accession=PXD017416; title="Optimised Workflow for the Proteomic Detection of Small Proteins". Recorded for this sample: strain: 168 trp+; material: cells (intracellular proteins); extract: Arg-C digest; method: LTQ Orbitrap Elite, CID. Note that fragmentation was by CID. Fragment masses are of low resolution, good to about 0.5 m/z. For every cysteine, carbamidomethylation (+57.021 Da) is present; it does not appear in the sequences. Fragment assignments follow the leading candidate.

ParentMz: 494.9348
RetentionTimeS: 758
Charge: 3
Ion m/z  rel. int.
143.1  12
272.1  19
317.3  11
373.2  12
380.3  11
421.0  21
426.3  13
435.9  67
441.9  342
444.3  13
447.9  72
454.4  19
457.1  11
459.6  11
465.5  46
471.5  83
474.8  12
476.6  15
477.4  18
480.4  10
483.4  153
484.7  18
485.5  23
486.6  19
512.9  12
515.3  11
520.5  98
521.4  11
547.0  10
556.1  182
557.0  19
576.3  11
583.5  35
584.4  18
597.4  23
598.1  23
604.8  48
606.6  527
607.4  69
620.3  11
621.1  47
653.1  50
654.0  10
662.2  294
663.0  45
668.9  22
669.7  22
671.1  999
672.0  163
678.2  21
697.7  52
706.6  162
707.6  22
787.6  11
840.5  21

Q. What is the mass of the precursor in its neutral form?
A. By the relation M = (m/z − 1.00728) × 3, M is 1481.783 Da.

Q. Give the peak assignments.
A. 421.0 y8^2+, 441.9 b10-18^2+ or y13-18^3+, 447.9 y13^3+, 471.5 y14^3+, 520.5 y10^2+, 556.1 y11^2+, 583.5 y5, 584.4 y5 iso1, 597.4 y12-18^2+, 606.6 y12^2+, 662.2 y13-18^2+ or y13-17^2+, 668.9 b14^2+, 671.1 y13^2+, 706.6 y14^2+, 840.5 y8

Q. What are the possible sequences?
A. AAETAAKGSIEHGLK (very high)